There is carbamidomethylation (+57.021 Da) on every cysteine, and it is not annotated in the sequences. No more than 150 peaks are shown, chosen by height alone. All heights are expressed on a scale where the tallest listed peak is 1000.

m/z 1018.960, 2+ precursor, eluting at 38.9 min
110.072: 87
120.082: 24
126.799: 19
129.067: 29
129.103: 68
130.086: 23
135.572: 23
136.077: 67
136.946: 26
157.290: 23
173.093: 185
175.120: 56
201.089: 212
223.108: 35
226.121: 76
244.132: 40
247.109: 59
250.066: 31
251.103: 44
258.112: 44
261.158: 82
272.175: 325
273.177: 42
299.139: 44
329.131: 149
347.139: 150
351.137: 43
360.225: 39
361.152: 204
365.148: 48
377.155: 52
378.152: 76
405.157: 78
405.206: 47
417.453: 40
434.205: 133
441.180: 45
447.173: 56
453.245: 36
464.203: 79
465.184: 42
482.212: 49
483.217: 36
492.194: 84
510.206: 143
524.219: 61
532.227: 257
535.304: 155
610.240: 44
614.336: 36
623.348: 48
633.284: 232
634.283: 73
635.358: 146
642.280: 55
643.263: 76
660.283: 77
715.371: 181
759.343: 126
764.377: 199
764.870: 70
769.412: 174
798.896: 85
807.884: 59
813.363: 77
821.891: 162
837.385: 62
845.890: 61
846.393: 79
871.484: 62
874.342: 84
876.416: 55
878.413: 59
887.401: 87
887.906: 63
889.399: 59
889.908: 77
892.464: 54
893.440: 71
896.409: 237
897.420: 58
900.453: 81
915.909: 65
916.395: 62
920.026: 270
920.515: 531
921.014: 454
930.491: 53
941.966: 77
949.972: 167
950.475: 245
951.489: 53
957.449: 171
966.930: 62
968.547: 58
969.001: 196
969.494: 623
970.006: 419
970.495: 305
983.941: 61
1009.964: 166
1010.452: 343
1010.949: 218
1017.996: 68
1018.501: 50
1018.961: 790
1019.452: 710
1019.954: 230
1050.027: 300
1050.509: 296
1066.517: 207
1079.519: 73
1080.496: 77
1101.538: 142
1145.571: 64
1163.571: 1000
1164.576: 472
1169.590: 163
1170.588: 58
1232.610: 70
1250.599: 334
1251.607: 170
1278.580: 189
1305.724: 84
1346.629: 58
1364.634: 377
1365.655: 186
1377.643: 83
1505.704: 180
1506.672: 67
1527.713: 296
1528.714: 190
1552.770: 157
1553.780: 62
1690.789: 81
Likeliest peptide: AGMSYYNSPGLHVQHMGTS
Conf.: 0.99
Elemental formula: C87H129N25O28S2; Protein: Coiled-coil domain-containing protein 6 (CCDC6, Q16204); Precursor neutral mass: 2035.905 Da
Matched peaks: 110.07 [imm. H] | 129.07 [b2] | 136.08 [imm. Y] | 223.11 [internal-SY-CO] | 251.10 [internal-SY] | 299.14 [internal-NSP] | 329.13 [b4-H2O] | 347.14 [b4] | 365.15 [internal-YNS] | 377.16 [y4-H2O] | 441.18 [internal-YYN] | 482.21 [a5] | 492.19 [b5-H2O] | 510.21 [b5] | 532.23 [y5] | 642.28 [y6-H2O] | 643.26 [y6-NH3] | 660.28 [y6] | 759.34 [y7] | 813.36 [b15-NH3^2] | 821.89 [b15^2] | 837.39 [y15-NH3^2] | 845.89 [y15^2] | 846.39 [y15^2 13C] | 874.34 [b8] | 878.41 [y8-H2O] | 887.40 [b16^2] | 887.91 [b16^2 13C] | 889.40 [y16^2] | 889.91 [y16^2 13C] | 896.41 [y8] | 915.91 [b17^2] | 957.45 [b18-H2O^2] | 1009.96 [p-H2O^2] | 1010.45 [p-NH3^2] | 1010.95 [p-NH3^2 13C] | 1018.96 [p^2] | 1066.52 [y10] | 1145.57 [y11-H2O] | 1163.57 [y11] | 1164.58 [y11 13C] | 1232.61 [y12-H2O] | 1250.60 [y12] | 1251.61 [y12 13C] | 1278.58 [b12] | 1346.63 [y13-H2O] | 1364.63 [y13] | 1377.64 [b13] | 1505.70 [b14] | 1527.71 [y14] | 1528.71 [y14 13C] | 1690.79 [y15]

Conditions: The sample under study is from Homo sapiens. Fragmentation was done with HCD.